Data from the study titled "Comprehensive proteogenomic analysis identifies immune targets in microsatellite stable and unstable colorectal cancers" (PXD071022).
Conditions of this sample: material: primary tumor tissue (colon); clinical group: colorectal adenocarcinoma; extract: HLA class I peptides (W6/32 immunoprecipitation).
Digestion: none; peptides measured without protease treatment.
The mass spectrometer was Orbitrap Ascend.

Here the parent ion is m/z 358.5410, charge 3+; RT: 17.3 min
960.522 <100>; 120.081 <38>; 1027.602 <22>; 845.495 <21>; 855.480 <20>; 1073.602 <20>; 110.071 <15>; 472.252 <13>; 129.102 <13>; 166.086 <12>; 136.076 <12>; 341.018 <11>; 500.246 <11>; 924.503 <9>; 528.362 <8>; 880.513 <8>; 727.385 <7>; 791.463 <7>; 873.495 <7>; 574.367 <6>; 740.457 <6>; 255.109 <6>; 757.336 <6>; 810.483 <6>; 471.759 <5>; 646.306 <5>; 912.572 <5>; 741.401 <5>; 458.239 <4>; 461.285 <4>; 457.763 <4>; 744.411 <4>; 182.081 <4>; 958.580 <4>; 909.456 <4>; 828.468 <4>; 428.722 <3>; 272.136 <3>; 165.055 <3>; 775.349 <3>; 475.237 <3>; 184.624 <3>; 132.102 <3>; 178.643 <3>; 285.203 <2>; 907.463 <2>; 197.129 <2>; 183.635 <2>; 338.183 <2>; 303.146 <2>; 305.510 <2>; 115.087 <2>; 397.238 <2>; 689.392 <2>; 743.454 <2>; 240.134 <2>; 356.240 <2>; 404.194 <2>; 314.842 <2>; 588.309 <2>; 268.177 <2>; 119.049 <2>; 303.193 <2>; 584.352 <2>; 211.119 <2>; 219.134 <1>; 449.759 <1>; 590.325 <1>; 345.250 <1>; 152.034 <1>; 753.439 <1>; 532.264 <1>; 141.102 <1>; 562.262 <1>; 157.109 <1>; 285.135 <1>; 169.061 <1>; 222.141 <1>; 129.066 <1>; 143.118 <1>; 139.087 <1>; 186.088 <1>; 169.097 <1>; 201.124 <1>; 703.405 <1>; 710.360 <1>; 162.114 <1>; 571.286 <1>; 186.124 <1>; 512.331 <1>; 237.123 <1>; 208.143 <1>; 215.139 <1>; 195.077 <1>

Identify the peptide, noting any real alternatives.
DRVEARKSL - 0.99

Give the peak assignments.
855.480 (b7), 1073.602 (parent), 472.252 (a4), 500.246 (b4), 924.503 (b8-H2O), 727.385 (b6), 574.367 (y5), 255.109 (b2-NH3), 471.759 (b8++), 958.580 (y8), 272.136 (b2), 132.102 (y1), 219.134 (y2), 201.124 (y2-H2O), 703.405 (y6), 710.360 (b6-NH3), 571.286 (b5)

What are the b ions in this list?
b2, b4, b5, b6, b7 and b8.

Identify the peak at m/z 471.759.
Peak at m/z 471.759, assigned b8++: the first 8 residues (DRVEARKS), charge 2+.